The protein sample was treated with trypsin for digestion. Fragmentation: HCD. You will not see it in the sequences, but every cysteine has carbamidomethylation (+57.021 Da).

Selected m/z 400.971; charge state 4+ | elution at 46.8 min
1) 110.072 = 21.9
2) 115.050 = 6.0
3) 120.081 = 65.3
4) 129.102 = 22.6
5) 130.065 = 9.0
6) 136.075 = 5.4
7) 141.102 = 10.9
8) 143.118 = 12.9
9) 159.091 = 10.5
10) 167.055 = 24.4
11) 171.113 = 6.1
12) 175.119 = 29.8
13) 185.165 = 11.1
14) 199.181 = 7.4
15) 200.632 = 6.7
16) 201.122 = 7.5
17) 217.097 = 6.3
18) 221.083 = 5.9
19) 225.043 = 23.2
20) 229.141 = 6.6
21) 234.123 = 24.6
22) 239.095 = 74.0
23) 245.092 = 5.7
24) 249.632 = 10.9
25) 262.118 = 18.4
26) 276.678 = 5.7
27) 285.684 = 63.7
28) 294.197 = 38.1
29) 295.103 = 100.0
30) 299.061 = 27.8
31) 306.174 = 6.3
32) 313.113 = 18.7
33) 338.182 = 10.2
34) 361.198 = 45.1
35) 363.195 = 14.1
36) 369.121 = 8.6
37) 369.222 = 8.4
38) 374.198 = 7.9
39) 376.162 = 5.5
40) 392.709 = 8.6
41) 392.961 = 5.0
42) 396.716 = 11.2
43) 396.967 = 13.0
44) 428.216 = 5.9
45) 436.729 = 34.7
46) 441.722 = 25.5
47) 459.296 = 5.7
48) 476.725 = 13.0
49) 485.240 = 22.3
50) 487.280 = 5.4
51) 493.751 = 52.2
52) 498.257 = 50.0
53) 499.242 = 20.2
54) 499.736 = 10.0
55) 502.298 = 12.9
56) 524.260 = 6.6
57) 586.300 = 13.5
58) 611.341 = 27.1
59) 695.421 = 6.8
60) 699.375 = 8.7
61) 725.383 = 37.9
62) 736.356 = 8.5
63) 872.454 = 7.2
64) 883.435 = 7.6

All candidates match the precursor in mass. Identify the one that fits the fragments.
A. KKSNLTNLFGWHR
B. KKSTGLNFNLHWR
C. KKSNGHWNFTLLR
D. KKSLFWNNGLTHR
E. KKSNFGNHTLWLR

(B)
Matching the b and y ions to the spectrum gives 4 for A, 13 for B, 2 for C, 2 for D and 2 for E.

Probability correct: 90%
Fragment annotation: 175.119: y1 | 361.198: y2 | 498.257: y3 | 249.632: y3++ | 611.341: y4 | 306.174: y4++ | 725.383: y5 | 363.195: y5++ | 872.454: y6 | 436.729: y6++ | 493.751: y7++ | 129.102: b2++ | 502.298: b5 | 428.216: y6-NH3++ | 485.240: y7-NH3++ | 396.716: parent-NH3++++ | 143.118: int. GL-CO | 171.113: int. GL | 234.123: int. NF-CO | 262.118: int. NF | 376.162: int. NFN | 110.072: H immonium | 120.081: F immonium | 159.091: W immonium | 396.967: parent-NH3++++ isotope